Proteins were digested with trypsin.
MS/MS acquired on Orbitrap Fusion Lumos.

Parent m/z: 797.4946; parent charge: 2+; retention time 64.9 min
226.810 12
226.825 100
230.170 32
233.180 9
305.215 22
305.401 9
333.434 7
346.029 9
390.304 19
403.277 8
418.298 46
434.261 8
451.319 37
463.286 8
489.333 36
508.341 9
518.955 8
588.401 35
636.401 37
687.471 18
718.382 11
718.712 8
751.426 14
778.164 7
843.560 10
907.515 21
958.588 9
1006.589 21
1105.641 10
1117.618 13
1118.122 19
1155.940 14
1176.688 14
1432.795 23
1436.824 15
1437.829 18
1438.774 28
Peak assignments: b1 at 418.298, y1 at 451.319, y4 at 636.401, b2 at 489.333, b3 at 588.401, tag ion at 305.215, y7 at 907.515, y8 at 1006.589, a1 at 390.304, b4 at 687.471, y10 at 1176.688, y5 at 751.426, b6 at 843.560, y2 at 508.341, b7 at 958.588
Top candidate: [+304.2071]-IAVVGVN[+0.9840]GAGK[+304.2071] [very strong]
Modifications: a TMTpro tag on the N-terminus, deamidation on N7 and a TMTpro tag on K11 | Chemical formula: C59[13C]14H126N14[15N]4O20 | Theoretical neutral mass: 1592.9747 Da | Precursor error: -0.0 ppm | Explained intensity: 48% | Bonds covered: 8 of 10 | Species: Bdellovibrio bacteriovorus | Stretches of unproven order: G5-V6, G8-A9